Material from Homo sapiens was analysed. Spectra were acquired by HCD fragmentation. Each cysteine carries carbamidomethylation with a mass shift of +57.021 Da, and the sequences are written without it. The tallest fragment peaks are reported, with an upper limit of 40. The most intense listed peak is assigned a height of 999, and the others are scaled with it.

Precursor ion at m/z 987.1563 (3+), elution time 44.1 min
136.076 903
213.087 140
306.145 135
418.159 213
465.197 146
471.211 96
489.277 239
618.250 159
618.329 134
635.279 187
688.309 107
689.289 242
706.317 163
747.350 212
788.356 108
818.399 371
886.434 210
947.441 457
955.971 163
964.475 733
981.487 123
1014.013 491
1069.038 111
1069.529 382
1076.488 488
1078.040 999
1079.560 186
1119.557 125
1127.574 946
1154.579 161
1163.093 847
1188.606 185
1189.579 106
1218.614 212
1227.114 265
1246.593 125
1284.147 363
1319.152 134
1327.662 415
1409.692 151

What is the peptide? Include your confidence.
AAYSNQAVQVRPSLNNGLEEAEETVNR (0.99)

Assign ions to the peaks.
136.076 immonium Y, 306.145 b3, 489.277 y4, 618.250 b6-17, 618.329 y5, 635.279 b6, 688.309 b7-18, 689.289 b7-17, 706.317 b7, 788.356 b8-17, 818.399 y7, 886.434 y16^2, 947.441 y8, 955.971 y17-17^2, 964.475 y17^2, 981.487 parent-17^3, 1014.013 y18^2, 1069.038 y19-18^2, 1069.529 y19-17^2, 1076.488 y9, 1078.040 y19^2, 1127.574 y20^2, 1154.579 y21-17^2, 1163.093 y21^2, 1188.606 b11, 1189.579 y10, 1218.614 y22-17^2, 1227.114 y22^2, 1246.593 y11, 1284.147 y23^2, 1319.152 y24-17^2, 1327.662 y24^2

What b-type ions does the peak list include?
b3, b6, b7 and b11.

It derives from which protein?
CTD small phosphatase-like protein 2 (CTDSPL2, Q05D32), residues 198 to 224.